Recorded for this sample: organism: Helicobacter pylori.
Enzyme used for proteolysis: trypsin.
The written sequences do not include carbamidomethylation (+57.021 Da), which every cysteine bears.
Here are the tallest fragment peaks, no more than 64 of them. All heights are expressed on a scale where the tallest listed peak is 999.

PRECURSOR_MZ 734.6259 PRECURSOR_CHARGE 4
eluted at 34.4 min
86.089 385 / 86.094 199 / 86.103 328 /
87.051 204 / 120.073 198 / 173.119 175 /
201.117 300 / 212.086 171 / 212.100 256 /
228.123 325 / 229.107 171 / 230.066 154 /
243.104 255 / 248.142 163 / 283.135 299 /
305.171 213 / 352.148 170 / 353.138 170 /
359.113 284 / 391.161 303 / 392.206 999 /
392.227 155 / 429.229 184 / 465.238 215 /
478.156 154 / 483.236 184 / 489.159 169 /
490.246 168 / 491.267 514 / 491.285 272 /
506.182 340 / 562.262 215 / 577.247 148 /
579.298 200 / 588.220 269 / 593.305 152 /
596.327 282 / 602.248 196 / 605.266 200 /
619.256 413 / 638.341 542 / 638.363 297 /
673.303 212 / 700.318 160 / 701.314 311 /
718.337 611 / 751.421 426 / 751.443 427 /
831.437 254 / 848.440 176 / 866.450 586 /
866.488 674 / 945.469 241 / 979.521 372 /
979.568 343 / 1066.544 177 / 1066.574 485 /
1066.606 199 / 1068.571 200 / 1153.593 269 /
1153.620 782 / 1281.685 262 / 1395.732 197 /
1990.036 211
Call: VDNEFIINPNASLLNQSSLDLFVSGTK
Certainty: high
Not ruled out: none in contention
Monoisotopic mass: 2934.4975 Da | Measured neutral mass: 2934.474 Da | Order not fixed by the main ion series: V1-F5, P9-L14, V23-K27
Ion assignments:
86.094 → imm L/I
391.161 → internal-NEF
491.285 → y5
588.220 → b5-NH3
605.266 → b5
638.341 → y6
700.318 → b6-H2O
701.314 → b6-NH3
718.337 → b6
751.443 → y7
831.437 → b7
848.440 → y8-H2O
866.450 → y8
945.469 → b8
979.568 → y9
1066.574 → y10
1153.620 → y11
1281.685 → y12
1395.732 → y13